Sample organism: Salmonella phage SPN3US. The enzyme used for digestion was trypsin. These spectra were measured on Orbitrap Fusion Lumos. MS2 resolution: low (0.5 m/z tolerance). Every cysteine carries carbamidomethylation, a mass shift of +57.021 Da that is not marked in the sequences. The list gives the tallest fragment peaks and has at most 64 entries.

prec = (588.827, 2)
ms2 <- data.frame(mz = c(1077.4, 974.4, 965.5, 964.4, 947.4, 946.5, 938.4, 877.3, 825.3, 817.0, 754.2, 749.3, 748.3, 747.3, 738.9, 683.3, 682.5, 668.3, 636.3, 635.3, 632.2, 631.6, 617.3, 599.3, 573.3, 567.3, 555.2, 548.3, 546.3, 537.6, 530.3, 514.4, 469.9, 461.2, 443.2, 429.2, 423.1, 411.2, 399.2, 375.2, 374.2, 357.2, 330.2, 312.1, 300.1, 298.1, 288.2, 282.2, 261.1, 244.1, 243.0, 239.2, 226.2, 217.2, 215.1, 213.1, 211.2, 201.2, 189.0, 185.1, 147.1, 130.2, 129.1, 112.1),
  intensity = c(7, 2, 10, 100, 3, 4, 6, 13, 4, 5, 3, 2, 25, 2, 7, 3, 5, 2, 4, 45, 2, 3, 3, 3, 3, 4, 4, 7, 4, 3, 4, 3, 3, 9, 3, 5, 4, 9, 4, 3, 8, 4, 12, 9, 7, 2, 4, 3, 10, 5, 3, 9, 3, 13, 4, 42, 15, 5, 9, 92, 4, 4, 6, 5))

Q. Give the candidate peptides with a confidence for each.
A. VLSEISSSLNK
Conf.: 99%
Competing matches: none

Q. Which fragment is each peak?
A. 129.1 -> y_1-18 | 147.1 -> y_1 | 185.1 -> a_2 | 213.1 -> b_2 | 244.1 -> y_2-17 | 261.1 -> y_2 | 282.2 -> b_3-18 | 300.1 -> b_3 | 357.2 -> y_3-17 | 374.2 -> y_3 | 411.2 -> b_4-18 | 429.2 -> b_4 | 443.2 -> y_4-18 | 461.2 -> y_4 | 548.3 -> y_5 | 617.3 -> y_6-18 | 635.3 -> y_6 | 636.3 -> y_6+i | 748.3 -> y_7 | 749.3 -> y_7+i | 877.3 -> y_8 | 946.5 -> y_9-18 | 964.4 -> y_9 | 965.5 -> y_9+i